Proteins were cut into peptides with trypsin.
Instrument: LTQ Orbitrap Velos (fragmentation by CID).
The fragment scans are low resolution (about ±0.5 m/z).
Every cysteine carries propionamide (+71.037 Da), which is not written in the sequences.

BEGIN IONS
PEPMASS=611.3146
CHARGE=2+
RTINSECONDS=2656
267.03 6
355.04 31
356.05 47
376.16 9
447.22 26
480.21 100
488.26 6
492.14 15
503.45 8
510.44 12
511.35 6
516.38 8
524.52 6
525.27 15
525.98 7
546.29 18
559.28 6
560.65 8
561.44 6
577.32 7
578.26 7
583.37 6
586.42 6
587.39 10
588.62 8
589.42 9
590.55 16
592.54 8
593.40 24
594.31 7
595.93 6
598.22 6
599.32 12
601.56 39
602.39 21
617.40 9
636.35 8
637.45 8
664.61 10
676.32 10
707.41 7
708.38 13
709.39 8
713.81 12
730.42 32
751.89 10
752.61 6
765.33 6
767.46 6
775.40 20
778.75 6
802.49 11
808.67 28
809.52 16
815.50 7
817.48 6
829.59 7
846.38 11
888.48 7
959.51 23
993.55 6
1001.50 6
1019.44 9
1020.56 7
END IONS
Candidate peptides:
#1 GYGDVLAVANSR, 99%
Elemental formula: C52H84N16O18
Error: -0.2 ppm
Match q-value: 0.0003
Observed mass: 1220.615 Da
Order taken from the database: G1-Y2, G3-D4, N10-R12
Peak labels: y_3 = 376.16, y_4 = 447.22, b_5 = 492.14, y_5 = 546.29, a_6 = 577.32, y_6-H2O = 599.32, y_6 = 617.40, b_7 = 676.32, y_7 = 730.42, b_8 = 775.40, y_8 = 829.59, b_9 = 846.38, y_10 = 1001.50